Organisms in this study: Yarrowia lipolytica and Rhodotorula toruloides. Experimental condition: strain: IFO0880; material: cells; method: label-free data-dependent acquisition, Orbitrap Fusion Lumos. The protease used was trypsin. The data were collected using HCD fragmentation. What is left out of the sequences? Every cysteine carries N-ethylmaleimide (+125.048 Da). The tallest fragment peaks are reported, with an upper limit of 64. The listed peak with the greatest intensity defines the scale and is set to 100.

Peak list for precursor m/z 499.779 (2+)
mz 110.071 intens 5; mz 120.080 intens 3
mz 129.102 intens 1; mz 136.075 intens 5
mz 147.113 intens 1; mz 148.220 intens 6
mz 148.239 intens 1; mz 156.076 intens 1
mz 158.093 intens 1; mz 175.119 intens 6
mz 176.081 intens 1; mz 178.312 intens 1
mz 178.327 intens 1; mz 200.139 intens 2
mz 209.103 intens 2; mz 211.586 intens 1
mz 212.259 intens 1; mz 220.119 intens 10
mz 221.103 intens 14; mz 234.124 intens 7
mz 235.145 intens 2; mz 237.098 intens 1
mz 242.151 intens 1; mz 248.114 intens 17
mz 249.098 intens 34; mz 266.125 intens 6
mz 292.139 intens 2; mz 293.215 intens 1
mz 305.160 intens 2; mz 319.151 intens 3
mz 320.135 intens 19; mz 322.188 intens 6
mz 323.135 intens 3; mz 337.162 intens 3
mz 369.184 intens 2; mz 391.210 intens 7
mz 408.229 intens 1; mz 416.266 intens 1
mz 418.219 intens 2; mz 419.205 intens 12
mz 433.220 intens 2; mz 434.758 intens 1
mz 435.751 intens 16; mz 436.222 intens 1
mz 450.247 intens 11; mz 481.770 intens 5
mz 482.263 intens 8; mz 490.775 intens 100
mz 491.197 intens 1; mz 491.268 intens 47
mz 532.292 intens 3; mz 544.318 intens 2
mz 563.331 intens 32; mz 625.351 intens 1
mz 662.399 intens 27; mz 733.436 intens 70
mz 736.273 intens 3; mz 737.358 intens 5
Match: QHAVLQFR (prob. 99%)
Modifications: none
Intensity explained: 81%
Bond coverage: 7 of 7
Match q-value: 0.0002
Order not shown by the fragments: none
Fragment ions:
mz 110.071 intens 5 = Imm-H; mz 120.080 intens 3 = Imm-F
mz 129.102 intens 1 = ?; mz 136.075 intens 5 = ?
mz 147.113 intens 1 = ?; mz 148.220 intens 6 = ?
mz 148.239 intens 1 = ?; mz 156.076 intens 1 = ?
mz 158.093 intens 1 = y1-NH3; mz 175.119 intens 6 = y1
mz 176.081 intens 1 = ?; mz 178.312 intens 1 = ?
mz 178.327 intens 1 = ?; mz 200.139 intens 2 = ?
mz 209.103 intens 2 = internal-HA; mz 211.586 intens 1 = ?
mz 212.259 intens 1 = ?; mz 220.119 intens 10 = ?
mz 221.103 intens 14 = ?; mz 234.124 intens 7 = ?
mz 235.145 intens 2 = ?; mz 237.098 intens 1 = ?
mz 242.151 intens 1 = internal-LQ; mz 248.114 intens 17 = b2-H2O
mz 249.098 intens 34 = b2-NH3; mz 266.125 intens 6 = b2
mz 292.139 intens 2 = ?; mz 293.215 intens 1 = ?
mz 305.160 intens 2 = y2-NH3; mz 319.151 intens 3 = b3-H2O
mz 320.135 intens 19 = b3-NH3; mz 322.188 intens 6 = y2
mz 323.135 intens 3 = ?; mz 337.162 intens 3 = b3
mz 369.184 intens 2 = ?; mz 391.210 intens 7 = ?
mz 408.229 intens 1 = ?; mz 416.266 intens 1 = ?
mz 418.219 intens 2 = b4-H2O; mz 419.205 intens 12 = b4-NH3
mz 433.220 intens 2 = y3-NH3; mz 434.758 intens 1 = ?
mz 435.751 intens 16 = y7++; mz 436.222 intens 1 = ?
mz 450.247 intens 11 = y3; mz 481.770 intens 5 = ?
mz 482.263 intens 8 = ?; mz 490.775 intens 100 = parent-H2O++
mz 491.197 intens 1 = ?; mz 491.268 intens 47 = parent-NH3++
mz 532.292 intens 3 = b5-NH3; mz 544.318 intens 2 = ?
mz 563.331 intens 32 = y4; mz 625.351 intens 1 = ?
mz 662.399 intens 27 = y5; mz 733.436 intens 70 = y6
mz 736.273 intens 3 = ?; mz 737.358 intens 5 = ?